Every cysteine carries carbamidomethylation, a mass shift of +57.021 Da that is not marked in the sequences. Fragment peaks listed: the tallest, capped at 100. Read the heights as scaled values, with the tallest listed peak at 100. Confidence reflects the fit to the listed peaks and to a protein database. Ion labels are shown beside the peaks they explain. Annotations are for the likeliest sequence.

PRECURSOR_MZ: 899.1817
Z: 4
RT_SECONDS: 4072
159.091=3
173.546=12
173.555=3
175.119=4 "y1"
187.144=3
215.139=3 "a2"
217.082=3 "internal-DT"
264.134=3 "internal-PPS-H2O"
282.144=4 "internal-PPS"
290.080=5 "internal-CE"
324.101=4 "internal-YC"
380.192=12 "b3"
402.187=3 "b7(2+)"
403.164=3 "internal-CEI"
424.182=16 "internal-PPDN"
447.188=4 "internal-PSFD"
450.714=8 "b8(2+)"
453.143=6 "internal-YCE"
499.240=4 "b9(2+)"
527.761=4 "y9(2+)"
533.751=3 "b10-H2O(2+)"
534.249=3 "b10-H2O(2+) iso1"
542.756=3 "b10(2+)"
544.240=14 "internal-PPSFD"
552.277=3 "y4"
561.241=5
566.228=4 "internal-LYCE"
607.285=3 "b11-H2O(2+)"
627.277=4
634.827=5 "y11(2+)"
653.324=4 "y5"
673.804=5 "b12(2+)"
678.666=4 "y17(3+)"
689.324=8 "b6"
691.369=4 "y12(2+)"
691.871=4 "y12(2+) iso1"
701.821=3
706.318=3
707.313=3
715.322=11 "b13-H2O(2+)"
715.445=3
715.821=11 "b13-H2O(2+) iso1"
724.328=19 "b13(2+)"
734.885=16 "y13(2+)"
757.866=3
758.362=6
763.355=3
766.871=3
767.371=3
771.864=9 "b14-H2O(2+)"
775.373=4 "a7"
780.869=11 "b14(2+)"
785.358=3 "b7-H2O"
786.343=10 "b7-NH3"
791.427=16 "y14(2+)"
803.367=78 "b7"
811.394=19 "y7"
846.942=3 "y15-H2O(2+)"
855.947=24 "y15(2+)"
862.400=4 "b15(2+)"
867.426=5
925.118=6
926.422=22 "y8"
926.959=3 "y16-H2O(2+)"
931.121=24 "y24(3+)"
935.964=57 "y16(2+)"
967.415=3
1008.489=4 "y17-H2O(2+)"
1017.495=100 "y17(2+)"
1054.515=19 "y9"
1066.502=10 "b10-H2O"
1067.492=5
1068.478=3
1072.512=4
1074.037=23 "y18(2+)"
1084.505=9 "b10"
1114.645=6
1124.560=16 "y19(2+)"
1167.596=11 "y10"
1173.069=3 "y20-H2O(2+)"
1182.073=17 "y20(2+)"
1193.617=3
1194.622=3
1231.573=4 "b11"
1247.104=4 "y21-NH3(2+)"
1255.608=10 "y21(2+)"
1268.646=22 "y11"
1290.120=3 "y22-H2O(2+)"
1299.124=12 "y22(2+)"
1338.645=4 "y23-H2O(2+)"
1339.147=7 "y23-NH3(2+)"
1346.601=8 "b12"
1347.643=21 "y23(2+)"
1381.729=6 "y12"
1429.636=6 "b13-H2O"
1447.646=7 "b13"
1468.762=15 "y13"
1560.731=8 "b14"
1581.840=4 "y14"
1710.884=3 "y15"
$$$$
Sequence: LEHPPDNPPSFDTLYCEISITLKDGTTFTER (prob. 99%)
Modifications: only the fixed ones; Molecular formula: C159H241N39O54S; Calculated monoisotopic mass: 3592.7032 Da; Bonds covered: 23 of 30; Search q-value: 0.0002; Organism: Mus musculus; Precursor neutral mass: 3592.698 Da; Stretches of unproven order: L1-H3, P4-D6, G25-T26, F28-E30

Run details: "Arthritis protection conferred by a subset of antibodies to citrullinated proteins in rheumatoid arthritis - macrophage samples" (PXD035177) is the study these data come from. The sample originates from Mus musculus. Recorded for this sample: material: macrophage protein extract; treatment: LPS stimulation overnight; dose: 500 ng/ml LPS; extract: immunoprecipitation with biotinylated monoclonal antibody. Protein digestion was performed with trypsin. Fragmentation by HCD; spectra measured on Orbitrap Fusion Lumos.